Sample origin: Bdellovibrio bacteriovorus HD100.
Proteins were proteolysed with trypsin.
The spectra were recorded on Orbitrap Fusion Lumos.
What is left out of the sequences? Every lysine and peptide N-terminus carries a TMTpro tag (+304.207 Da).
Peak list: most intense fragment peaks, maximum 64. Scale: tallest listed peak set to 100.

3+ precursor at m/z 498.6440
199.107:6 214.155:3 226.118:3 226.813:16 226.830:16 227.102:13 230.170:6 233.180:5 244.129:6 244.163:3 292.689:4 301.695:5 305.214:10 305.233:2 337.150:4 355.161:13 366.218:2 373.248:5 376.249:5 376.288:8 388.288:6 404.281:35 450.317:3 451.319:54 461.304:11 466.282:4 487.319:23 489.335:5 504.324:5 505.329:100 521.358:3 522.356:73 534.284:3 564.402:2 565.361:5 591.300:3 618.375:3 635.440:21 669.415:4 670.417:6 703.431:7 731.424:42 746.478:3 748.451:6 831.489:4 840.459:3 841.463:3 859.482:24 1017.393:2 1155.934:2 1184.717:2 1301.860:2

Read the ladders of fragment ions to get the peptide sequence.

Precursor m/z 498.6440 at 3+ works out to 1492.910 Da neutral mass.

y series read C-terminus first; origin at water plus a proton (19.018):
y1 451.319: +432.301 = K(+304.21)
y2 522.356: +71.037 = A
y3 635.440: +113.084 = L/I
MH+ minus the last y ion: 858.48 = a gap, left open

b series read N-terminus first; origin at a proton (1.007):
b1 404.281: +403.274 = V with the terminal +304.21
b2 505.329: +101.048 = T
b4 731.424: +226.095 = a gap that fits E + P (order open)
b5 859.482: +128.058 = Q
Subtract the last b ion from the whole peptide (MH+, less water): 616.42 = a gap, left open

These steps get as far as VT{226.095}QLAK, leaving the gaps open. Any L could be I.

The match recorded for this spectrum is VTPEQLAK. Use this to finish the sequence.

226.095 Da is PE, whose residues add up to 226.095.
The whole peptide comes to 1492.911 Da, against 1492.910 measured.

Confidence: 99%
Peaks accounted for: b2 = 505.329, y2 = 522.356, y1 = 451.319, b4 = 731.424, b1 = 404.281, b5 = 859.482, b2-H2O = 487.319, y3 = 635.440, PE internal = 227.102, PEQ internal = 355.161, tag ion = 305.214, a1 = 376.288, a4 = 703.431, TP internal = 199.107, a5 = 831.489, PEQ-H2O internal = 337.150, y4-NH3 = 746.478